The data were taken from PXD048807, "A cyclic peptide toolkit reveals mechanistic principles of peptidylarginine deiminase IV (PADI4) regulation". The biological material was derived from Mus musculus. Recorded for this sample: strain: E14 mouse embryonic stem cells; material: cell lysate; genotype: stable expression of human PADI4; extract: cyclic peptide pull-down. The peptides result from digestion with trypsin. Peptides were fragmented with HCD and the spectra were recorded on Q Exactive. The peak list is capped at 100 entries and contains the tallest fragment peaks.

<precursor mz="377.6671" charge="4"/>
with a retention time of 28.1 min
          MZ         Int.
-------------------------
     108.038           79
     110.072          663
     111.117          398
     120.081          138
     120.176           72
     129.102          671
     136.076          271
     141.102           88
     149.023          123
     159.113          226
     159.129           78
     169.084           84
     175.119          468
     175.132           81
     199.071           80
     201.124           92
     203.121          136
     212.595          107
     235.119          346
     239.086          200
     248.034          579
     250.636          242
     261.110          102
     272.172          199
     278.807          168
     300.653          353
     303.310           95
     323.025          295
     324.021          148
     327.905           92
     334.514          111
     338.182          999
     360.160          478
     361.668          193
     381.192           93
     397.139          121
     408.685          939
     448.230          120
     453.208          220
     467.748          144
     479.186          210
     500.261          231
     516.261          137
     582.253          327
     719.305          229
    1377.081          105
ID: M[+15.9949]DDKSVPHEDYR
Confidence: 0.99
Alternatives: -
Modifications: oxidation on M1 | Calculated monoisotopic mass: 1506.6409 Da | Error: -1.1 ppm | Matched intensity: 48% | Bonds covered: 6 of 11 | Order taken from the database: M1-V6
Ions assigned:
immonium H	110.072
immonium Y	136.076
y1	175.119
b2-64	199.071
internal PH	235.119
y2	338.182
y5^2	360.160
precursor-64^4	361.668
y6^2	408.685
y3	453.208
internal PHED	479.186
y4	582.253
y5	719.305